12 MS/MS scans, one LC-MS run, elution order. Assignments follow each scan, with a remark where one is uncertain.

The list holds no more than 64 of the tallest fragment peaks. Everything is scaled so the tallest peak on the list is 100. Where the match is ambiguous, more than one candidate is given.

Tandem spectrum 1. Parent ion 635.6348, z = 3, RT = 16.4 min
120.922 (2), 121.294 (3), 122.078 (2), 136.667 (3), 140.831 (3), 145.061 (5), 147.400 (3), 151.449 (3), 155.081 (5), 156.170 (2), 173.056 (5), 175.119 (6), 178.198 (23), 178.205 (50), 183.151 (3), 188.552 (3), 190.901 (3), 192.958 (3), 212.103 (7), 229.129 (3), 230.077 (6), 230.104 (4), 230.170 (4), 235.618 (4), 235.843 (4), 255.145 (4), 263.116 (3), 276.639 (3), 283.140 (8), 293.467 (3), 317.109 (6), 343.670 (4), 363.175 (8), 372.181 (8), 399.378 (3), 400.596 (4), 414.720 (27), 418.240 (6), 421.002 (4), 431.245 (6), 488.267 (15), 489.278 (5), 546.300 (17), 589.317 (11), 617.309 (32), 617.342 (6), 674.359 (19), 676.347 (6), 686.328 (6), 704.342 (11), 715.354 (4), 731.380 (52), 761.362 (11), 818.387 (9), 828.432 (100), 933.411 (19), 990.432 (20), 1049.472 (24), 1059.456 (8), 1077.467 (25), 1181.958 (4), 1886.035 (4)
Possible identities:
1. (tmt)-GSGGESGGDGSPGGAGATAAR | 99%
Matched intensity: 74% | Backbone bonds with an ion: 16 of 20 | Observed mass: 1903.883 Da
Peak assignments: y10 at 828.43 | y9 at 731.38 | b5 at 617.31 | y10^2 at 414.72 | b11 at 1077.47 | a11 at 1049.47 | b10 at 990.43 | b9 at 933.41 | y8 at 674.36 | y6 at 546.30 | b4 at 488.27 | b6 at 704.34 | b7 at 761.36 | a5 at 589.32 | b8 at 818.39 | b11-18 at 1059.46 | int. PGGA at 283.14 | int. PGG at 212.10 | int. SGGD at 317.11 | b6-18 at 686.33 | int. GGD at 230.08 | y7 at 617.34 | a6 at 676.35 | y1 at 175.12 | b3 at 431.25 | y4 at 418.24 | y5 at 489.28 | int. PG at 155.08 | int. GD at 173.06 | int. SG at 145.06 | whole tag at 230.17 | y2-17 at 229.13

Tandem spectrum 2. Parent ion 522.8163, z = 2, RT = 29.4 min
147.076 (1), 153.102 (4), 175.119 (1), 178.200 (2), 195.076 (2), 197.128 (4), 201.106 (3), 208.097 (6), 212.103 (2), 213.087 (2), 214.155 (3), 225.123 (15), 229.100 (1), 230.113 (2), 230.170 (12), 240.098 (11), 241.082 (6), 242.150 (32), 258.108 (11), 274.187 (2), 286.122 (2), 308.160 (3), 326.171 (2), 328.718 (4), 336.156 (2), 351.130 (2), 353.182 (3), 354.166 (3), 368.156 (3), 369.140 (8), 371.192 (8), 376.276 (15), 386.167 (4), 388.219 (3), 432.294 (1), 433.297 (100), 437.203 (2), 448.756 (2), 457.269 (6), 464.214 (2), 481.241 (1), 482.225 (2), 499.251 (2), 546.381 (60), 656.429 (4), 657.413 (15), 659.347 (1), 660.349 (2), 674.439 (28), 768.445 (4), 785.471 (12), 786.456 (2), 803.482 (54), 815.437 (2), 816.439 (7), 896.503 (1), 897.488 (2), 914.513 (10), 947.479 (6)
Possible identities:
1. LQEQLGK(tmt) | 99%
Matched intensity: 82% | Backbone bonds with an ion: 5 of 6 | Observed mass: 1043.618 Da
Peak assignments: y2 at 433.30 | y3 at 546.38 | y5 at 803.48 | b2 at 242.15 | y4 at 674.44 | y1 at 376.28 | y4-17 at 657.41 | b2-17 at 225.12 | y5-18 at 785.47 | whole tag at 230.17 | int. QE-18 at 240.10 | int. QE at 258.11 | y6-17 at 914.51 | b3 at 371.19 | y6-18^2 at 457.27 | int. QEQ at 386.17 | y4-18 at 656.43 | a2 at 214.16 | b3-17 at 354.17 | b3-18 at 353.18 | int. QEQ-18 at 368.16 | int. QE-28 at 230.11 | b4-17 at 482.23 | y5-17 at 786.46 | b4 at 499.25 | b4-18 at 481.24

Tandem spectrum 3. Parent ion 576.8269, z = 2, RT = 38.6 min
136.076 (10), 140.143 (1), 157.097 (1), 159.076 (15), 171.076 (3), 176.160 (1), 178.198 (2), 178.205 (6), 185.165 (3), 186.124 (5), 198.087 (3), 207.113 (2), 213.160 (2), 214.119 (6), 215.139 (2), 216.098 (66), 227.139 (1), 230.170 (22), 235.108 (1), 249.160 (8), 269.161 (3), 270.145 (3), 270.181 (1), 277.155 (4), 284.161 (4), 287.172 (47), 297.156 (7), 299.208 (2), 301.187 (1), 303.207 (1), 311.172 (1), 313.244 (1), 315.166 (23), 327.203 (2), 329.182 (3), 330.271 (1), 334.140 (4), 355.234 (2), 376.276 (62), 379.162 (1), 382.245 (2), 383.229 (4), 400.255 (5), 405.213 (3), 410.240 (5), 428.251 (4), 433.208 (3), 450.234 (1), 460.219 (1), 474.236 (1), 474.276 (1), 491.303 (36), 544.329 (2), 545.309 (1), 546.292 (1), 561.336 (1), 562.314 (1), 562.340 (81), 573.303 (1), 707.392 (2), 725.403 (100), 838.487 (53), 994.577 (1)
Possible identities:
1. TGGVLYADK(tmt) | 99%
Matched intensity: 89% | Backbone bonds with an ion: 7 of 8 | Observed mass: 1151.639 Da
Peak assignments: y4 at 725.40 | y3 at 562.34 | b3 at 216.10 | y1 at 376.28 | y5 at 838.49 | a4 at 287.17 | y2 at 491.30 | b4 at 315.17 | whole tag at 230.17 | b2 at 159.08 | immonium Y at 136.08 | int. LY-28 at 249.16 | b4-18 at 297.16 | int. GGV at 214.12 | b5-18 at 410.24 | a5 at 400.26 | b5 at 428.25 | int. LY at 277.16 | b3-18 at 198.09 | int. VL-28 at 185.17 | int. YA-28 at 207.11 | y4-18 at 707.39 | y3-18 at 544.33 | int. GGVL at 327.20 | int. VL at 213.16 | int. GV at 157.10 | int. GVL at 270.18 | b6-18 at 573.30 | y7 at 994.58 | int. YA at 235.11 | y3-17 at 545.31 | y2-17 at 474.28

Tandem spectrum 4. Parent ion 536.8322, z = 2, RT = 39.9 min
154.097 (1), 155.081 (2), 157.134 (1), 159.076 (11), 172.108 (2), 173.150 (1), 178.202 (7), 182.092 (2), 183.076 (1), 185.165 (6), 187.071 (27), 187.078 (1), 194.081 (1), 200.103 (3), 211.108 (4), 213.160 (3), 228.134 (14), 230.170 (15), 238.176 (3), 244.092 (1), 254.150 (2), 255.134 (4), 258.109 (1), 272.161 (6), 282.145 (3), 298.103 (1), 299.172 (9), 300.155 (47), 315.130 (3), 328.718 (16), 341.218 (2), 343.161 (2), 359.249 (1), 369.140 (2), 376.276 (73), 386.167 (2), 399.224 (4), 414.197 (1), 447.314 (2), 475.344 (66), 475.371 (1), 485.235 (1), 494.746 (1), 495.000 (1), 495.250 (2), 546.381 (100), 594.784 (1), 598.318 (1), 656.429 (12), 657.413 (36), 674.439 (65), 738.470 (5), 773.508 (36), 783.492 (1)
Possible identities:
1. DAIVQAVK(tmt) | 99%
Matched intensity: 88% | Backbone bonds with an ion: 6 of 7 | Observed mass: 1071.650 Da
Peak assignments: y3 at 546.38 | y1 at 376.28 | y2 at 475.34 | y4 at 674.44 | b3 at 300.16 | y4-17 at 657.41 | y5 at 773.51 | b2 at 187.07 | whole tag at 230.17 | int. VQ at 228.13 | y4-18 at 656.43 | a2 at 159.08 | int. VQA at 299.17 | a3 at 272.16 | int. IV-28 at 185.17 | b4 at 399.22 | int. IV at 213.16 | b3-18 at 282.15 | int. QA at 200.10 | int. QA-28 at 172.11 | int. IVQ at 341.22 | y1-17 at 359.25 | b6 at 598.32

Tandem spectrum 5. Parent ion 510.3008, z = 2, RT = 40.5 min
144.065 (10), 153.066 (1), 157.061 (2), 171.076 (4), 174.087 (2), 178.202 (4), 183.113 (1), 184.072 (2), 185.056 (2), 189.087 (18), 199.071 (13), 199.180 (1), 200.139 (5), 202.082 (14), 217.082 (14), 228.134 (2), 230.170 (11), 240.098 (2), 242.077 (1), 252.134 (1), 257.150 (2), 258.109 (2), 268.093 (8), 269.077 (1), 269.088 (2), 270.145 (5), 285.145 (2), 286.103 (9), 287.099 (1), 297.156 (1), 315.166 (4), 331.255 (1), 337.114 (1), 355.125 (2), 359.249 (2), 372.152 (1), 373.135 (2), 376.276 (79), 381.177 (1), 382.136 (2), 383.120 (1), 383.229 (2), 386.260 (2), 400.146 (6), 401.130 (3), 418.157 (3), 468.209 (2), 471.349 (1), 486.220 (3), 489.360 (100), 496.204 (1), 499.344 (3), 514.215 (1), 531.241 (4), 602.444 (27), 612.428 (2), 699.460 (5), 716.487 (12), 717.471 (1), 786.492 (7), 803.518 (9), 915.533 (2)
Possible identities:
1. DTSNLLK(tmt) | 99%
Matched intensity: 81% | Backbone bonds with an ion: 5 of 6 | Observed mass: 1018.587 Da
Peak assignments: y2 at 489.36 | y1 at 376.28 | y3 at 602.44 | a2 at 189.09 | b2 at 217.08 | int. SN at 202.08 | b2-18 at 199.07 | y4 at 716.49 | whole tag at 230.17 | y5 at 803.52 | b3-18 at 286.10 | y5-17 at 786.49 | b4-18 at 400.15 | int. NL-28 at 200.14 | y4-17 at 699.46 | b5 at 531.24 | int. SNL at 315.17 | b4 at 418.16 | b4-17 at 401.13 | int. NL at 228.13 | int. SN-28 at 174.09 | int. SN-18 at 184.07 | y1-17 at 359.25 | y2-18 at 471.35 | b5-17 at 514.22 | int. SNL-18 at 297.16

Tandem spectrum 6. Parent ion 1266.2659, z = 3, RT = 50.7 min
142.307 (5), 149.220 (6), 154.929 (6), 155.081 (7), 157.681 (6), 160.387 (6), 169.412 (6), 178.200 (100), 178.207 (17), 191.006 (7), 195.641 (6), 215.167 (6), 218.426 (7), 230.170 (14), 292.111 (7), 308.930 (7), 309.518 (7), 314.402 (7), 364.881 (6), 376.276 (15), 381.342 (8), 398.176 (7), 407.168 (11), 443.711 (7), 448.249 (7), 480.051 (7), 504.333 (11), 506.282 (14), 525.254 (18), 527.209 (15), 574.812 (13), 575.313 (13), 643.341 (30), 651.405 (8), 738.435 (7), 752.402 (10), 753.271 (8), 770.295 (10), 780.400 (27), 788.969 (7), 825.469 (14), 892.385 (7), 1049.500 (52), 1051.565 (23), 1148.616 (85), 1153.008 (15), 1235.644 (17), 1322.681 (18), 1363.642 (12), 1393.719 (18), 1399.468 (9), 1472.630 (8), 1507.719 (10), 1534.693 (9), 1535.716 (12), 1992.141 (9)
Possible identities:
1. (tmt)-EFHHGPDPTDTAPGEQDQDVASSPPESSFQK(tmt) with an M+1 precursor | 98%
Matched intensity: 55% | Backbone bonds with an ion: 14 of 30 | Observed mass: 3795.776 Da (M+1 peak)
Peak assignments: y8 at 1148.62 | b7 at 1049.50 | b3 at 643.34 | b4 at 780.40 | y7 at 1051.57 | y11 at 1393.72 | b7^2 at 525.25 | y10 at 1322.68 | y9 at 1235.64 | y1 at 376.28 | int. PGEQD at 527.21 | y5 at 825.47 | whole tag at 230.17 | b2 at 506.28 | y8^2 isotope at 575.31 | y8^2 at 574.81 | y2 at 504.33 | int. HGPD at 407.17 | a4 at 752.40 | y3 at 651.41 | y4 at 738.44 | int. GP at 155.08

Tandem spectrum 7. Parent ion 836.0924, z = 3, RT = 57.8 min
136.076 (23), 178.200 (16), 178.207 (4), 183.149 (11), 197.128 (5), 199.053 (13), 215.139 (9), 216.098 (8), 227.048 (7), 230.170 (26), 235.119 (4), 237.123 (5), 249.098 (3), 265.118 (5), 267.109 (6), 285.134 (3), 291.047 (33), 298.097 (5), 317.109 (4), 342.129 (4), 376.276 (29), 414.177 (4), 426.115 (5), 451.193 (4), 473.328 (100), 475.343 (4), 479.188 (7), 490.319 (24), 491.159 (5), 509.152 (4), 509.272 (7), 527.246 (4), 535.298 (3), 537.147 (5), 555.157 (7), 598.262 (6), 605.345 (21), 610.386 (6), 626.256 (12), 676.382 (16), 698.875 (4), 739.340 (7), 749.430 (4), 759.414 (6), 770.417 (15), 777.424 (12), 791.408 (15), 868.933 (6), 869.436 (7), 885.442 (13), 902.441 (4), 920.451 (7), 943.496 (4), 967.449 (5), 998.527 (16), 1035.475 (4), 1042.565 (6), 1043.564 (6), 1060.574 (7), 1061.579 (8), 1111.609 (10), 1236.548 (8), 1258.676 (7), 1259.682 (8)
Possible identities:
1. EIGNLLHPSVPISNDEDADNK(tmt) | 99%
Matched intensity: 35% | Backbone bonds with an ion: 10 of 20 | Observed mass: 2505.255 Da
Peak assignments: y1 at 376.28 | whole tag at 230.17 | y2 at 490.32 | y3 at 605.35 | y4 at 676.38 | y5 at 791.41 | b7 at 777.42 | a2 at 215.14 | y9 at 1236.55 | b10 isotope at 1061.58 | b5-18 at 509.27 | b10 at 1060.57 | y6 at 920.45 | b7-18 at 759.41 | b10-18 isotope at 1043.56 | b10-18 at 1042.57 | int. PISND at 527.25 | b9-18 at 943.50 | a7 at 749.43 | y7 at 1035.48 | y6-18 at 902.44 | int. SND at 317.11

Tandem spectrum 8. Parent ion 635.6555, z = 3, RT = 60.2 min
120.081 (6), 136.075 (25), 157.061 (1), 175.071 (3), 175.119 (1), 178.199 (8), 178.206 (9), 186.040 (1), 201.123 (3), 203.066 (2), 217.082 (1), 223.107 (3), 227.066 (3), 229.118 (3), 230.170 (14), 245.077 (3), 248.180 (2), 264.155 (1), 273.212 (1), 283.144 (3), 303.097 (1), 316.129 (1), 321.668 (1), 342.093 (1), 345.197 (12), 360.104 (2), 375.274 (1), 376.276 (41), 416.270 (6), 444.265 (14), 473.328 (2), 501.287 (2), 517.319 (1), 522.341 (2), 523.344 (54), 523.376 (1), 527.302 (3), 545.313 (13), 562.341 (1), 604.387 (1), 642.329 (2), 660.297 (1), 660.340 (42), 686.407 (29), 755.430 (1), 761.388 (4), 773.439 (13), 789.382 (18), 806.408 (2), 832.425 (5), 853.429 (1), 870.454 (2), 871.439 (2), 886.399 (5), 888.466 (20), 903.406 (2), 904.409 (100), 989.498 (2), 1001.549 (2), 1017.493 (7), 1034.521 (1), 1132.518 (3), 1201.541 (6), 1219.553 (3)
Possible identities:
1. (tmt)-DVTDEDLN(deam)SYFK(tmt) | 99%
Matched intensity: 89% | Backbone bonds with an ion: 11 of 11 | Observed mass: 1903.945 Da
Peak assignments: b6 at 904.41 | y2 at 523.34 | b4 at 660.34 | y1 at 376.28 | y3 at 686.41 | immonium Y at 136.08 | y5 at 888.47 | b5 at 789.38 | whole tag at 230.17 | b2 at 444.27 | y4 at 773.44 | b3 at 545.31 | b1 at 345.20 | b7 at 1017.49 | b9-18 at 1201.54 | immonium F at 120.08 | a2 at 416.27 | b6-18 at 886.40 | a5 at 761.39 | int. DL at 229.12 | b3-18 at 527.30 | b8 at 1132.52 | int. DE at 245.08 | int. VT at 201.12 | int. DE-18 at 227.07 | b9 at 1219.55 | int. N(deam)S-28 at 175.07 | int. DED at 360.10 | int. N(deam)S at 203.07 | y6 at 1001.55 | y5-17 at 871.44 | b4-18 at 642.33 | y5-18 at 870.45 | a7 at 989.50 | int. TD at 217.08 | a3 at 517.32 | int. DED-18 at 342.09 | y4-18 at 755.43

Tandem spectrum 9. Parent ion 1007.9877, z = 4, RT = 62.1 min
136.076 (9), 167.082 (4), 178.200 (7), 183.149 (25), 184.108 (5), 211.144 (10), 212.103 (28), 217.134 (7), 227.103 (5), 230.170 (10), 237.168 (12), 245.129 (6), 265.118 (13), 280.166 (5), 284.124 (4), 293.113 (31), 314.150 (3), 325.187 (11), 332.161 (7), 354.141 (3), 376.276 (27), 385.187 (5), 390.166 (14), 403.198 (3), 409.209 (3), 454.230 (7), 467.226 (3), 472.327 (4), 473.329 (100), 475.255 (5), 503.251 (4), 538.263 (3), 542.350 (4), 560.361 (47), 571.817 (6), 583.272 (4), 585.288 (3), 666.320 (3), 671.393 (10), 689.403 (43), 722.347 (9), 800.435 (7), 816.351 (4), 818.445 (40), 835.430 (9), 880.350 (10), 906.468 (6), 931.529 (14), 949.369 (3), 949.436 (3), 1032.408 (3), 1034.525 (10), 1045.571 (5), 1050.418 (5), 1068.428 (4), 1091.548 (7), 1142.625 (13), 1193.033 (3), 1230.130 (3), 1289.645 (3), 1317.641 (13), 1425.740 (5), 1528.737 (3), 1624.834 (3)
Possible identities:
1. YEPIPFSASM(ox)NESTPTGITDHIAQGPEPNLEESPK(tmt) | 85%
Matched intensity: 81% | Backbone bonds with an ion: 14 of 34 | Observed mass: 4027.922 Da
Peak assignments: y2 at 473.33 | y3 at 560.36 | y4 at 689.40 | y5 at 818.45 | b2 at 293.11 | int. PN at 212.10 | y1 at 376.28 | int. PI-28 at 183.15 | b3 at 390.17 | y6 at 931.53 | y8 at 1142.63 | a2 at 265.12 | y2^2 at 237.17 | int. PNL at 325.19 | whole tag at 230.17 | y4-18 at 671.39 | int. PI at 211.14 | immonium Y at 136.08 | int. PFS at 332.16 | y5-18 at 800.44 | int. EPNL at 454.23 | int. PF-28 at 217.13 | y8^2 at 571.82 | int. PF at 245.13 | int. PN-28 at 184.11 | y7 at 1045.57 | int. EP at 227.10 | a4 at 475.26 | y11 at 1425.74 | b4 at 503.25 | y3-18 at 542.35 | int. PNLEE at 583.27 | int. GPE at 284.12 | int. PFS-18 at 314.15 | int. PFSA at 403.20 | int. ITDH at 467.23 | y21^2 at 1230.13 | y13 at 1624.83 | int. TDH at 354.14 | int. PTGITD at 585.29

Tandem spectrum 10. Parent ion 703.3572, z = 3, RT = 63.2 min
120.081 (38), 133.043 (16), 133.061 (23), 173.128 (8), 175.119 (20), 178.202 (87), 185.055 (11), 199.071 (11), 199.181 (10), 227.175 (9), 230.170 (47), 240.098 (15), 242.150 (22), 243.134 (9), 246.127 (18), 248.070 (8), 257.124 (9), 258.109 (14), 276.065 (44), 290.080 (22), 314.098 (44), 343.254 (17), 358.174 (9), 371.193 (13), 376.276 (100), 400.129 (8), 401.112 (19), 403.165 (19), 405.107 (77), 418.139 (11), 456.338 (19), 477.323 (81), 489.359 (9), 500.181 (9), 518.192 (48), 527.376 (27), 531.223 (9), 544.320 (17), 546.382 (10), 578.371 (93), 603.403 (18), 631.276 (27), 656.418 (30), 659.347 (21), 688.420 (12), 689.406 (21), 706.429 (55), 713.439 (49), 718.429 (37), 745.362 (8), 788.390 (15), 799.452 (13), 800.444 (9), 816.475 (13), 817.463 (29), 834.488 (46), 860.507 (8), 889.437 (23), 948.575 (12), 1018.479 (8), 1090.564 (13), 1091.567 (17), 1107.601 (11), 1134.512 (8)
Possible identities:
1. DC(cam)ELLLQEC(cam)IQQTTK(tmt) | 99%
Matched intensity: 58% | Backbone bonds with an ion: 10 of 14 | Observed mass: 2107.050 Da
Peak assignments: y1 at 376.28 | y3 at 578.37 | y2 at 477.32 | b3 at 405.11 | y4 at 706.43 | b4 at 518.19 | whole tag at 230.17 | y5 at 834.49 | b2 at 276.07 | y5-17 at 817.46 | b5 at 631.28 | int. LQ at 242.15 | int. C(cam)E at 290.08 | y4-17 at 689.41 | int. C(cam)EL at 403.17 | immonium C(cam) at 133.04 | int. QE-18 at 240.10 | int. QE at 258.11 | y5-18 at 816.48 | int. LQE at 371.19 | y4-18 at 688.42 | int. QEC(cam) at 418.14 | y7 at 1107.60 | int. LL-28 at 199.18 | int. EL at 243.13 | int. LL at 227.18 | int. LQEC(cam) at 531.22 | int. QQ at 257.12 | int. QQT at 358.17 | b4-18 at 500.18 | int. QEC(cam)-18 at 400.13 | a2 at 248.07

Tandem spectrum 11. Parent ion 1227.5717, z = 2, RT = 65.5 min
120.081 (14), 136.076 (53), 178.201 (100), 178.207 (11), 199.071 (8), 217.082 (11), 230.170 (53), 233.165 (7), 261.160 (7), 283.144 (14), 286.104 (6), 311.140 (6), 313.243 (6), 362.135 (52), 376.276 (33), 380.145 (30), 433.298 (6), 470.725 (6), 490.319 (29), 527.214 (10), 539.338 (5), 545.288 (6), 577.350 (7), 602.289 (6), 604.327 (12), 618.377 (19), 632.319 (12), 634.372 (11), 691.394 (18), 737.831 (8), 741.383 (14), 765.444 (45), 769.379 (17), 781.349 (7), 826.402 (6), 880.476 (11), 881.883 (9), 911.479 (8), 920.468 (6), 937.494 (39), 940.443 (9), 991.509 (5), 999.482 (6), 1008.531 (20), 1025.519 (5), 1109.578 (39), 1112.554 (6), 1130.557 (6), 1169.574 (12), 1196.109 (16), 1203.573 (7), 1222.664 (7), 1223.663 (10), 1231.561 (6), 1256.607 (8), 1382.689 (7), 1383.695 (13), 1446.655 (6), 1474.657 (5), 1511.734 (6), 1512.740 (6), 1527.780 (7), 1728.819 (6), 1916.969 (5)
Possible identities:
1. DTYFLSSEEC(cam)ITAGDFQNK(tmt) | 99%
Matched intensity: 57% | Backbone bonds with an ion: 14 of 18 | Observed mass: 2453.129 Da
Peak assignments: whole tag at 230.17 | immonium Y at 136.08 | b3-18 at 362.14 | y4 at 765.44 | y6 at 937.49 | y8 at 1109.58 | y1 at 376.28 | b3 at 380.15 | y2 at 490.32 | y7 at 1008.53 | y3 at 618.38 | int. YF-28 at 283.14 | immonium F at 120.08 | y5 at 880.48 | b2 at 217.08 | y9 isotope at 1223.66 | b4 at 527.21 | b2-18 at 199.07 | int. FL-28 at 233.17 | y9 at 1222.66 | int. FL at 261.16 | y10 at 1382.69 | y11 isotope at 1512.74 | y6-17 at 920.47 | y11 at 1511.73 | int. YF at 311.14 | y7-17 at 991.51

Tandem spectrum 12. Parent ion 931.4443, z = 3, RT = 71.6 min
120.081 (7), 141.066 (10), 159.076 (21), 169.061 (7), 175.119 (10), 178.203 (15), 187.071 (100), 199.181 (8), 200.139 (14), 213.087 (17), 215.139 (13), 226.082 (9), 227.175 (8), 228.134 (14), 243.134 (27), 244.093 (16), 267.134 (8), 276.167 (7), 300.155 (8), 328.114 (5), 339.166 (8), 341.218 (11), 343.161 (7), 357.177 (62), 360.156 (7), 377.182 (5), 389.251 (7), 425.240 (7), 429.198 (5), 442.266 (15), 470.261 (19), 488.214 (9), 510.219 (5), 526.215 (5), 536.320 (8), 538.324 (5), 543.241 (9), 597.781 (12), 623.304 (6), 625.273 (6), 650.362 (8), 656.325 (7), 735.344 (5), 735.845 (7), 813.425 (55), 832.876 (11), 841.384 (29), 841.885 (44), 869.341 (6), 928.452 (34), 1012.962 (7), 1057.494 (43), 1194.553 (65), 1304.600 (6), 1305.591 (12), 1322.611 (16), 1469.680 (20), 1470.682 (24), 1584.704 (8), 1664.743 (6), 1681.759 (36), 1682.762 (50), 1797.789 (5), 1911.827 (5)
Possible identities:
1. (tmt)-SSVPSGGSLFGDDEDDDLFSSAK(tmt) with an M+2 precursor | 45%
Observed mass: 2791.311 Da (M+2 peak)
Peak assignments: y11 at 1470.68 | y11^2 at 735.85 | immonium F at 120.08

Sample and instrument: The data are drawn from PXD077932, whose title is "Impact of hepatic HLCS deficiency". Sample from Mus musculus. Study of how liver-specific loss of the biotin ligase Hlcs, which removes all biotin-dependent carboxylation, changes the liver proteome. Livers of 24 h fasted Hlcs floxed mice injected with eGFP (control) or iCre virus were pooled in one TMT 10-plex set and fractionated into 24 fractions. Recorded for this sample: run type: fraction series; material: liver; genotype: Hlcs floxed; time: 24 h fasted; tmt mix: eGFP-injected control and iCre-injected Hlcs liver knockout; fraction: 21. Protein cleavage by trypsin. Acquired on Orbitrap Fusion Lumos with HCD.